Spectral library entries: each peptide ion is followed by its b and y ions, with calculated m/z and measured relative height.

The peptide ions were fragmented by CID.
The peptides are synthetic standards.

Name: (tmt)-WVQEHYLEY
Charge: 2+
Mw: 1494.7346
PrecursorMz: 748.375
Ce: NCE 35
mass: [416.250,424.208,455.243,515.318,536.774,587.271,593.316,643.377,657.838,724.330,772.419,909.478,1072.541,1185.625]
y: [1,1,50,3,74,3,63,15,100,3,13,18,8,2]
ann: ["b1","y3","b5++","b2","b6++","y4","b7++","b3","b8++","y5","b4","b5","b6","b7"]

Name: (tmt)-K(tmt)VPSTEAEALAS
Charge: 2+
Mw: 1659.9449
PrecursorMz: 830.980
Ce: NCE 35
mass: [550.839,586.358,587.428,650.879,686.497,742.940,778.458,975.463,1100.672,1171.709,1300.751,1371.788]
y: [5,5,4,31,100,85,71,1,1,1,1,1]
ann: ["b6++","b7++","b1","b8++","b2","b10++","b11++","y10","b6","b7","b8","b9"]

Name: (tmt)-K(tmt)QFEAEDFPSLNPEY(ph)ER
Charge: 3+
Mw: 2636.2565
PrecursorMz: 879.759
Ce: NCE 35
mass: [431.781,496.302,531.821,547.191,587.428,592.753,596.342,653.856,666.287,676.234,715.487,727.390,773.287,775.916,819.432,823.840,862.555,887.329,888.362,932.996,991.598,1000.414,1046.044,1062.635,1087.446,1167.558,1184.498,1191.677,1232.080,1306.704,1331.567,1446.594,1453.773,1646.673]
y: [2,10,5,3,2,6,10,100,2,1,2,36,19,5,7,1,6,5,2,18,1,3,3,1,10,3,17,3,2,4,9,2,5,1]
ann: ["b3++","b4++","b5++","y3","b1","y9++","b6++","b7++","y10++","y4","b2","b8++","y5","b9++","b10++","y13++","b3","y6","y14++","b12++","b4","y7","b14++","b5","y8","b15++","y9","b6","b16++","b7","y10","y11","b8","y13"]

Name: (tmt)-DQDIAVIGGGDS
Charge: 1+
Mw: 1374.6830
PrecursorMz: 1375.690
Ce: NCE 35
mass: [473.256,588.283,701.367,772.404,871.472,984.556,1031.500,1041.578,1098.599,1155.621,1270.648]
y: [4,62,35,78,100,74,2,21,12,9,70]
ann: ["b2","b3","b4","b5","b6","b7","y11","b8","b9","b10","b11"]

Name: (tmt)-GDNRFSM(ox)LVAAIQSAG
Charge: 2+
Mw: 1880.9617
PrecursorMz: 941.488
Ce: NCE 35
mass: [362.167,402.219,475.251,516.262,546.288,583.795,617.325,633.329,668.848,672.363,683.861,704.366,716.394,740.882,760.908,798.396,819.431,824.938,829.478,868.454,903.972,906.463,976.513,1053.499,1063.545,1166.583,1210.614,1265.651,1336.688,1366.715,1407.725,1480.758,1520.809,1595.785,1648.868]
y: [3,34,2,2,2,5,2,14,21,44,13,75,3,9,50,4,8,100,5,64,55,4,1,5,1,7,2,20,13,3,13,23,14,2,1]
ann: ["y4","b2","y5","b3","y6","b8++","y7","b9++","b10++","b4","y13++","b11++","y8","y14++","b12++","y15++","b5","b13++","y9","b14++","b15++","b6","y10","b7","y11","b8","y12","b9","b10","y13","b11","y14","b12","y15","b13"]

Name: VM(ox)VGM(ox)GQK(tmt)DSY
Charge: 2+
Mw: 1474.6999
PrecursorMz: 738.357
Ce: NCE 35
mass: [247.111,269.113,346.180,384.140,403.201,463.743,537.260,546.791,550.236,565.771,604.304,607.258,615.305,647.820,688.823,741.398,869.457,926.478,1073.513,1092.574,1130.535,1229.603]
y: [19,1,17,1,5,1,7,19,12,14,67,10,100,48,30,3,10,51,17,1,66,52]
ann: ["b2","y2","b3","y3","b4","y6++","y7++","b8++","b5","y8++","b9++","b6","y9++","b10++","y10++","y4","y5","y6","y7","b8","y8","y9"]

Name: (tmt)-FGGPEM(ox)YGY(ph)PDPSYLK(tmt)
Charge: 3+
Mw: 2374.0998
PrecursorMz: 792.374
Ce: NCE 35
mass: [370.231,376.276,377.239,418.758,434.260,476.271,489.360,491.282,524.797,588.334,646.312,652.423,674.823,717.377,739.455,756.355,829.872,836.508,864.412,894.394,942.920,951.535,971.431,999.942,1027.476,1048.588,1084.497,1291.617,1327.527,1348.639,1424.579,1539.606]
y: [1,42,10,41,2,5,41,7,100,4,21,21,34,14,12,30,6,28,20,4,7,20,2,5,33,78,13,2,71,2,2,9]
ann: ["y4++","y1","b1","y5++","b2","y6++","y2","b3","y7++","b4","y8++","y3","y9++","b5","y4","y10++","y11++","y5","b6","y12++","y13++","y6","y14++","y15++","b7","y7","b8","y8","b9","y9","b10","b11"]

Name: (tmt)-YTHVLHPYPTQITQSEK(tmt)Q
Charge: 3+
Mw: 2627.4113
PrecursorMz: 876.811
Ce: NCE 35
mass: [316.174,360.708,365.708,393.234,422.250,490.779,494.281,504.334,539.306,595.833,620.837,631.340,633.377,646.356,669.364,694.883,719.888,720.409,730.409,776.414,783.917,824.941,840.459,843.493,848.468,890.983,893.470,949.515,955.012,980.552,998.528,999.547,1062.599,1068.076,1077.604,1118.600,1190.658,1240.668,1241.678,1291.706,1388.758,1551.822,1648.874]
y: [3,2,8,4,5,47,6,14,16,2,70,28,13,2,4,32,5,35,46,10,21,100,37,91,22,3,9,63,17,98,2,5,29,5,1,7,10,19,11,6,79,5,17]
ann: ["b3++","y4++","b4++","b1","b5++","b6++","b2","y2","b7++","y8++","b8++","b3","y3","y9++","b9++","y10++","b10++","y4","b4","y11++","b11++","y12++","b12++","b5","y5","b13++","y13++","y6","b14++","b6","b15++","y15++","y7","y16++","b7","y17++","y8","b8","b17++","y9","y10","y11","y12"]

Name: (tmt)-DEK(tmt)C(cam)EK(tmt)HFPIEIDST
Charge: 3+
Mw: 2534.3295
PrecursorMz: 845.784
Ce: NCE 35
mass: [345.197,474.240,529.761,560.789,739.418,774.388,807.948,881.482,921.456,930.008,986.550,1031.556,1051.071,1058.515,1096.077,1107.613,1120.571,1165.127]
y: [12,3,6,9,21,21,50,100,9,3,12,6,12,3,18,6,6,6]
ann: ["b1","b2","y9++","b5++","b6++","y7","b7++","b8++","y8","b9++","b10++","y13++","b11++","y9","y14++","b12++","b5","b13++"]

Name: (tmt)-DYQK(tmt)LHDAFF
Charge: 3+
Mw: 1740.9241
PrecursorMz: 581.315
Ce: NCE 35
mass: [313.155,345.197,497.292,499.219,508.260,553.834,622.364,636.278,679.877,699.374,715.396,749.362,788.930]
y: [15,10,35,85,45,100,80,15,30,15,75,5,15]
ann: ["y2","b1","b4++","y4","b2","b5++","b6++","y5","b7++","y9++","b8++","y6","b9++"]

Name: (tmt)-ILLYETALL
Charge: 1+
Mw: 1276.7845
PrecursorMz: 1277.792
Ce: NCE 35
mass: [456.338,569.422,732.486,861.528,962.576,1033.613,1146.697]
y: [5,11,10,24,23,77,100]
ann: ["b2","b3","b4","b5","b6","b7","b8"]

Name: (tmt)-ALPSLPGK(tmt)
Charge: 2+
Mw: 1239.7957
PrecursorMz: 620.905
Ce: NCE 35
mass: [301.207,376.276,414.291,433.297,470.805,511.344,530.350,598.376,643.434,711.460,730.466,827.519,865.534,940.603]
y: [37,5,71,2,3,2,57,9,5,26,5,100,2,11]
ann: ["b1","y1","b2","y2","y7++","b3","y3","b4","y4","b5","y5","y6","b7","y7"]